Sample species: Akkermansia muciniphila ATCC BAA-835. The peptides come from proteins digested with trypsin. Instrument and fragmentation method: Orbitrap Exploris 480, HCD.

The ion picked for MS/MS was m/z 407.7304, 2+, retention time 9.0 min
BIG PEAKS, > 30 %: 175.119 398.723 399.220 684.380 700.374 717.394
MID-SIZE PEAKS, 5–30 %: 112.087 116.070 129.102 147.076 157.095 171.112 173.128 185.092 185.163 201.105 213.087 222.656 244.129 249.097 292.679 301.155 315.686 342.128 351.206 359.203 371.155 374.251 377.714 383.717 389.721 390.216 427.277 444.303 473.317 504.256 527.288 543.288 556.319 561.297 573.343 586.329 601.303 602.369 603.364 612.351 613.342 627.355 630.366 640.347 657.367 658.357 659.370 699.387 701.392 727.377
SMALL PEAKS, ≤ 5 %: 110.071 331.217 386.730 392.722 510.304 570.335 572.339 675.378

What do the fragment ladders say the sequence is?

Precursor record: m/z 407.7304 | charge 2+ | neutral mass 813.446 Da.

y ions: C-terminus first, starting mass water plus a proton (19.018):
y1 175.119: +156.101 = R
y2 331.217: +156.098 = R
y3 444.303: +113.086 = L/I
y4 573.343: +129.040 = E
y5 630.366: +57.023 = G
y6 717.394: +87.028 = S
What remains between the final y ion and the whole peptide (MH+)? 97.06 = P

b series, read from the N-terminus, beginning at a proton (1.007):
b2 185.092: +184.085 = a gap (could be P + S, in either order)
b(n) 371.155: +186.063 = a gap (could be W, or A + D, or E + G, in either order)
b(n) 640.347: +269.192 = a gap (could be L/I + R, in either order)
Between the last b ion and the whole peptide (MH+ - H2O): 156.10 = R

For the matched peptide, PSGEIRR, the calculated mass is 813.446 Da. These steps cannot tell L from I.

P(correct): 0.99
Fragment matches:
175.12,y1
331.22,y2
444.30,y3
573.34,y4
630.37,y5
315.69,y5^2
717.39,y6
359.20,y6^2
185.09,b2
371.16,b4
640.35,b6
427.28,y3-NH3
556.32,y4-NH3
612.35,y5-H2O
613.34,y5-NH3
699.39,y6-H2O
700.37,y6-NH3
157.10,a2
398.72,precursor-H2O^2
399.22,precursor-NH3^2
112.09,imm. R-NH3